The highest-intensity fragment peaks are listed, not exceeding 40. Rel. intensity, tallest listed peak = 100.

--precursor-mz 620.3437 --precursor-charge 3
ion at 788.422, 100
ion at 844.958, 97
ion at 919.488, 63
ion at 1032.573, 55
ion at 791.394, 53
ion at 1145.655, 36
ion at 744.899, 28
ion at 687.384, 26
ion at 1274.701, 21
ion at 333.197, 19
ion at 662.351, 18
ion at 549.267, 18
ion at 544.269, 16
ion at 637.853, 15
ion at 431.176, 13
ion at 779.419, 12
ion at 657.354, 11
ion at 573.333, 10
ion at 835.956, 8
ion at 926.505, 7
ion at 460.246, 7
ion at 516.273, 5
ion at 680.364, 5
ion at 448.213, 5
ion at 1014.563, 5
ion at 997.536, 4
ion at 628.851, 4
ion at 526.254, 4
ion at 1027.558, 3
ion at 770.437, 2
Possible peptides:
1. GILSDVELLKEITDASR: 99%
Modified residues: none
Chemical formula: C80H139N21O29
Precursor mass error: +2.4 ppm
Explained intensity: 89%
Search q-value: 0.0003
Interpreted peaks:
ion at 788.422, 100 <y14++>
ion at 844.958, 97 <y15++>
ion at 919.488, 63 <y8+>
ion at 1032.573, 55 <y9+>
ion at 791.394, 53 <y7+>
ion at 1145.655, 36 <y10+>
ion at 744.899, 28 <y13++>
ion at 687.384, 26 <y12++>
ion at 1274.701, 21 <y11+>
ion at 333.197, 19 <unassigned>
ion at 662.351, 18 <y6+>
ion at 549.267, 18 <y5+>
ion at 544.269, 16 <unassigned>
ion at 637.853, 15 <y11++>
ion at 431.176, 13 <internal SDVE>
ion at 779.419, 12 <y14-H2O++>
ion at 657.354, 11 <unassigned>
ion at 573.333, 10 <y10++>
ion at 835.956, 8 <y15-H2O++>
ion at 926.505, 7 <unassigned>
ion at 460.246, 7 <y8++>
ion at 516.273, 5 <unassigned>
ion at 680.364, 5 <unassigned>
ion at 448.213, 5 <y4+>
ion at 1014.563, 5 <y9-H2O+>
ion at 997.536, 4 <unassigned>
ion at 628.851, 4 <y11-H2O++>
ion at 526.254, 4 <unassigned>
ion at 1027.558, 3 <unassigned>
ion at 770.437, 2 <unassigned>

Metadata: organism=Arabidopsis thaliana. Conditions of this sample: material: rosette leaf, StrepTactin affinity eluate. Digested with trypsin. Acquisition instrument: Q Exactive.